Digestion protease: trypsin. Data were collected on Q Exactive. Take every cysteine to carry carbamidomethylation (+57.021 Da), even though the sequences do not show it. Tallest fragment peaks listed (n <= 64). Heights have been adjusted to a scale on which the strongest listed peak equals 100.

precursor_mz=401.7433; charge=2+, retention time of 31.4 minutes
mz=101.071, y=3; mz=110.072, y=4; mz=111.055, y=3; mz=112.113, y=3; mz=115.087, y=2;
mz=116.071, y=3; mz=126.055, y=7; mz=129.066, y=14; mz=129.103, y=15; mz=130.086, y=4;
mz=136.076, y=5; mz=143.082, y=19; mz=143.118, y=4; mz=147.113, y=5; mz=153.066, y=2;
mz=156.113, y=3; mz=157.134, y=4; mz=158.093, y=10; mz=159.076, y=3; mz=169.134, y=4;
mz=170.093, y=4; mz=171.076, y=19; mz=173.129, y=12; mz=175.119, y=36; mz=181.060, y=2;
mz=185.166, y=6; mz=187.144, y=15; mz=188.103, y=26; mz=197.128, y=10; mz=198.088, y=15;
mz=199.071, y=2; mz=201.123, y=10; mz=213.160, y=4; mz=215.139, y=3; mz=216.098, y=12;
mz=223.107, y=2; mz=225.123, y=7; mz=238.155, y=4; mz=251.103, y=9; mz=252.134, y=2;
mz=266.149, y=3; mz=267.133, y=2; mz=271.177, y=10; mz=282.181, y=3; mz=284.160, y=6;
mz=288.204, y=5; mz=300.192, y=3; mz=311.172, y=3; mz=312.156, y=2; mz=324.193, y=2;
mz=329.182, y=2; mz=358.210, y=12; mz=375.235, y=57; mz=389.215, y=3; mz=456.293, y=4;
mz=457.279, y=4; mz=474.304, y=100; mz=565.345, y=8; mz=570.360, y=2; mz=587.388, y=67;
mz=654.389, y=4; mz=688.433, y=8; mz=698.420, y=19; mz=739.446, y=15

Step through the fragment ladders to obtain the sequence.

With m/z 401.7433 and charge 2+, the precursor has a neutral mass of 801.472 Da.

y ions in order from the C-terminus, measured from water plus a proton (19.018):
y1 175.119: +156.101 = R
y2 288.204: +113.085 = L/I
y3 375.235: +87.031 = S
y4 474.304: +99.069 = V
y5 587.388: +113.084 = L/I
y6 688.433: +101.045 = T
Last y ion to MH+: 114.05 = N

b fragments, read from the N-terminus, starting with one proton (1.007):
b2 216.098: +215.091 = maybe N + T, or Q + S; order not shown
b3 329.182: +113.084 = L/I

The peptide assignment is NTLVSLR, for which the calculated mass is 801.471 Da. Note that the steps do not separate L from I.

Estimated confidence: 0.99
Peak labels: 158.093 (y1-NH3); 173.129 (int(SL-CO)); 175.119 (y1); 185.166 (int(LV-CO)); 187.144 (int(TL-CO)); 188.103 (a2); 197.128 (int(TL-H2O)); 198.088 (b2-H2O); 199.071 (b2-NH3); 201.123 (int(SL)); 213.160 (int(LV)); 215.139 (int(TL)); 216.098 (b2); 271.177 (y2-NH3); 282.181 (int(LVS-H2O)); 288.204 (y2); 300.192 (int(LVS)); 311.172 (b3-H2O); 312.156 (b3-NH3); 329.182 (b3); 358.210 (y3-NH3); 375.235 (y3); 456.293 (y4-H2O); 457.279 (y4-NH3); 474.304 (y4); 570.360 (y5-NH3); 587.388 (y5); 688.433 (y6)